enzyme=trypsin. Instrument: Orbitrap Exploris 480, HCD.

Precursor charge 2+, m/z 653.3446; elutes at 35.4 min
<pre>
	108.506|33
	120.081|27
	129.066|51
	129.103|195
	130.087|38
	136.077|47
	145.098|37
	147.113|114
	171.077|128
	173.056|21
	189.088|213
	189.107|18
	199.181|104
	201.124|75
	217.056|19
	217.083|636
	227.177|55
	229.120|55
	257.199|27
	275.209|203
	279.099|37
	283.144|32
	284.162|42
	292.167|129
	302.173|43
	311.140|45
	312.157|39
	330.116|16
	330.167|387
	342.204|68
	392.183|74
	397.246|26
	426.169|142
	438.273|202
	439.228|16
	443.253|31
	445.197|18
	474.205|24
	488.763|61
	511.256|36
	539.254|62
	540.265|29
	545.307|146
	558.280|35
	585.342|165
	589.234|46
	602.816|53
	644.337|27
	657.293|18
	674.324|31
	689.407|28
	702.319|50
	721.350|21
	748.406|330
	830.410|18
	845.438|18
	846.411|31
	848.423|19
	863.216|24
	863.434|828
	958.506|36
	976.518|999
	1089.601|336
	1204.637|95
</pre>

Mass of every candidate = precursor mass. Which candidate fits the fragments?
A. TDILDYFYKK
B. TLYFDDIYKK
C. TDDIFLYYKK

Pick A, TDILDYFYKK. Matched b and y ion counts: 17 for A, 5 for B and 9 for C.

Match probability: 99%
Peak labels:
ion	m/z
y1 +K	147.113
y2 +K	275.209
y3 +Y	438.273
y4 +F	585.342
y5 +Y	748.406
y6 +D	863.434
y7 +L	976.518
y7++	488.763
y8 +I	1089.601
y8++	545.307
y9 +D	1204.637
y9++	602.816
b2 +TD	217.083
b3 +I	330.167
b4 +L	443.253
b5 +D	558.280
b6 +Y	721.350
y1-H2O	129.103
y1-NH3	130.087
y2-H2O	257.199
y6-NH3	846.411
y7-H2O	958.506
b3-H2O	312.157
b5-H2O	540.265
a2	189.088
a3	302.173
precursor-H2O++	644.337
int IL-CO	199.181
int DI-CO	201.124
int IL	227.177
int DI	229.120
int DY	279.099
int YF-CO	283.144
int YK	292.167
int YF	311.140
int DIL	342.204
int LDY	392.183
int DYF	426.169
int YFY	474.205
int LDYF	539.254
int DYFY	589.234
immonium F	120.081
immonium Y	136.077